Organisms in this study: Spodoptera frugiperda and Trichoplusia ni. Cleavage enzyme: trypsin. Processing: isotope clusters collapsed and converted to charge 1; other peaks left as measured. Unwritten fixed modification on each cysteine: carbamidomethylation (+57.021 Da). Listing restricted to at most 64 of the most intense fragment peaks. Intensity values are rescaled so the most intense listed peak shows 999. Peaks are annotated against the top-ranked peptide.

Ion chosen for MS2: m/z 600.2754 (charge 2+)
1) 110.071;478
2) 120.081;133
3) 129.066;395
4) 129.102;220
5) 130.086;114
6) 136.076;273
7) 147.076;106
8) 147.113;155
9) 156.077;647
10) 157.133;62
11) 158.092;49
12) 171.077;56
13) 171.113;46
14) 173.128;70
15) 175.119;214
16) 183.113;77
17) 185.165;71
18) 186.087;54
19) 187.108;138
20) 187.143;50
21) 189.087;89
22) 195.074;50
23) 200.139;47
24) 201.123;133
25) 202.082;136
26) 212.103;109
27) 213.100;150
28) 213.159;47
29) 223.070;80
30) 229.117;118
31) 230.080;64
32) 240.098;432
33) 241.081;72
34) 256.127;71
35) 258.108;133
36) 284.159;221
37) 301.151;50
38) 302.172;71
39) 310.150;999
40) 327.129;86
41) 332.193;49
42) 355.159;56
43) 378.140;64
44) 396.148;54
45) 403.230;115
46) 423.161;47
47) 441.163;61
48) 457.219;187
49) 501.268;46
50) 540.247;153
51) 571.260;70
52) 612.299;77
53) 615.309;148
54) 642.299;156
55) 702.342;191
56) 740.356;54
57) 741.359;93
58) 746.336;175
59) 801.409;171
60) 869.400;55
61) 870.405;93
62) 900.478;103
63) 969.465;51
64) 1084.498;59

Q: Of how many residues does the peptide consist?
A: Length: 11 residues.

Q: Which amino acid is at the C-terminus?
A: H (histidine).

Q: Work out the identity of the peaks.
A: [(110.071, "imm(H)"), (120.081, "imm(F)"), (156.077, "y1"), (158.092, "int AN-CO"), (171.113, "int VA"), (186.087, "int AN"), (202.082, "int SN"), (213.100, "y2"), (240.098, "b2-H2O"), (241.081, "b2-NH3"), (258.108, "b2"), (301.151, "int SNV"), (310.150, "y3"), (327.129, "b3-H2O"), (457.219, "y4"), (571.260, "y5"), (642.299, "y6"), (741.359, "y7")]

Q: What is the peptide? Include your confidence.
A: EQSNVANFPGH (prob. 0.99)

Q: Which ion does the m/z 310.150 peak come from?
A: The peak at m/z 310.150 is the ion y3, which here means the last 3 residues (PGH), charge 1+.

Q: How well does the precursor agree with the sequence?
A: Calc. m/z 600.2756, error -0.4 ppm.

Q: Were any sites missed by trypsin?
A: The peptide contains none.